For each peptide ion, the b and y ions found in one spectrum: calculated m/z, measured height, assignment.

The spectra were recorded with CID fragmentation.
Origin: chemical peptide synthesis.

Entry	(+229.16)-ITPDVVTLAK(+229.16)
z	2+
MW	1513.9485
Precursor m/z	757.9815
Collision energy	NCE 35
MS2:
{343.25, 66} [b1]  {376.28, 25} [y1]  {430.29, 3} [y6++]  {444.30, 48} [b2]  {447.31, 28} [y2]  {487.81, 2} [y7++]  {536.33, 4} [y8++]  {541.35, 5} [b3]
{560.40, 16} [y3]  {586.86, 7} [y9++]  {656.38, 100} [b4]  {661.44, 42} [y4]  {760.51, 2} [y5]  {854.52, 23} [b6]  {859.58, 69} [y6]  {955.57, 7} [b7]
{974.61, 12} [y7]  {1068.65, 12} [b8]  {1071.66, 98} [y8]  {1139.69, 16} [b9]  {1172.71, 56} [y9]

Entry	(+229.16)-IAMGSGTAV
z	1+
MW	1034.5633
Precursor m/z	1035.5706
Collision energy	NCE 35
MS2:
{343.25, 20} [b1]  {414.29, 40} [b2]  {491.25, 1} [y6]  {545.33, 46} [b3]  {602.35, 30} [b4]  {622.29, 3} [y7]  {689.39, 39} [b5]  {693.32, 7} [y8]
{746.41, 36} [b6]  {847.45, 95} [b7]  {918.49, 100} [b8]

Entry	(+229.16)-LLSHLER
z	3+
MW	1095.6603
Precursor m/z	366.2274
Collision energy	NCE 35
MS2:
{175.12, 14} [y1]  {209.13, 1} [y3++]  {277.66, 40} [y4++]  {304.16, 33} [y2]  {321.17, 7} [y5++]  {340.72, 35} [b4++]  {343.25, 15} [b1]  {377.71, 2} [y6++]
{397.26, 8} [b5++]  {417.25, 100} [y3]  {456.34, 27} [b2]  {461.78, 8} [b6++]  {543.37, 53} [b3]  {554.30, 9} [y4]  {641.34, 3} [y5]  {680.43, 5} [b4]

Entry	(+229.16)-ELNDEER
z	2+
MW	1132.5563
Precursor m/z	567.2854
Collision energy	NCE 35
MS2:
{175.12, 17} [y1]  {304.16, 73} [y2]  {331.64, 4} [y5++]  {359.21, 11} [b1]  {433.20, 58} [y3]  {472.30, 7} [b2]  {548.23, 3} [y4]  {586.34, 10} [b3]
{662.27, 7} [y5]  {701.37, 100} [b4]  {775.36, 15} [y6]  {830.41, 83} [b5]  {959.45, 38} [b6]

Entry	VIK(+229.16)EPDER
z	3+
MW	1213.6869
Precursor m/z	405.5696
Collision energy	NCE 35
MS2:
{175.12, 5} [y1]  {213.16, 16} [b2]  {258.62, 15} [y4++]  {285.71, 22} [b3++]  {304.16, 14} [y2]  {323.15, 2} [y5++]  {350.23, 64} [b4++]  {398.76, 3} [b5++]
{419.19, 3} [y3]  {456.27, 15} [b6++]  {501.77, 100} [y6++]  {516.24, 60} [y4]  {520.79, 6} [b7++]  {558.32, 6} [y7++]  {570.42, 6} [b3]  {645.28, 7} [y5]
{699.46, 6} [b4]

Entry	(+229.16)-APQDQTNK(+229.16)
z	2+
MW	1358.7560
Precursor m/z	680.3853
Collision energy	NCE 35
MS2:
{301.21, 34} [b1]  {376.28, 9} [y1]  {398.26, 2} [b2]  {481.76, 1} [y6++]  {490.32, 15} [y2]  {526.32, 5} [b3]  {530.29, 38} [y7++]  {591.37, 13} [y3]
{641.35, 100} [b4]  {719.42, 78} [y4]  {769.40, 6} [b5]  {834.45, 16} [y5]  {870.45, 4} [b6]  {962.51, 2} [y6]  {984.49, 6} [b7]  {1059.56, 87} [y7]

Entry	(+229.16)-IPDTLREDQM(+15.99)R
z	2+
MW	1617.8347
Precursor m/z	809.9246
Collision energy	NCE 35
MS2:
{343.25, 18} [b1]  {450.21, 27} [y3]  {532.76, 9} [y8++]  {555.33, 55} [b3]  {638.80, 9} [y10++]  {769.47, 100} [b5]  {1054.61, 9} [b7]  {1064.52, 27} [y8]
{1169.64, 73} [b8]

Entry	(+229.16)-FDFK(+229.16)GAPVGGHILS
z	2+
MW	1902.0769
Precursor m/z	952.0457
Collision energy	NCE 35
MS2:
{377.24, 1} [b1]  {492.27, 12} [b2]  {583.32, 2} [y6]  {611.36, 1} [b7++]  {639.33, 1} [b3]  {660.89, 4} [b8++]  {689.40, 5} [b9++]  {717.91, 9} [b10++]
{763.93, 3} [y13++]  {779.44, 8} [y8]  {786.44, 100} [b11++]  {842.98, 67} [b12++]  {850.48, 2} [y9]  {899.52, 62} [b13++]  {907.50, 3} [y10]  {996.59, 5} [b4]
{1053.61, 4} [b5]  {1124.65, 20} [b6]  {1264.76, 1} [y11]  {1320.77, 7} [b8]  {1377.79, 2} [b9]  {1411.83, 7} [y12]  {1434.81, 3} [b10]  {1526.85, 1} [y13]

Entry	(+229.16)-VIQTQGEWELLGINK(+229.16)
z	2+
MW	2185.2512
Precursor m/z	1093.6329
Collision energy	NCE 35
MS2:
{329.24, 16} [b1]  {376.28, 16} [y1]  {442.32, 31} [b2]  {490.32, 49} [y2]  {570.38, 42} [b3]  {603.40, 15} [y3]  {660.42, 100} [y4]  {671.43, 22} [b4]
{773.51, 56} [y5]  {799.49, 39} [b5]  {856.51, 21} [b6]  {886.59, 66} [y6]  {985.55, 76} [b7]  {1015.63, 42} [y7]  {1171.63, 32} [b8]  {1201.71, 61} [y8]
{1300.67, 70} [b9]  {1330.76, 13} [y9]  {1387.78, 60} [y10]  {1413.76, 54} [b10]  {1515.84, 15} [y11]  {1526.84, 55} [b11]  {1583.86, 22} [b12]  {1616.88, 36} [y12]
{1696.95, 22} [b13]  {1744.94, 19} [y13]  {1810.99, 11} [b14]  {1858.03, 26} [y14]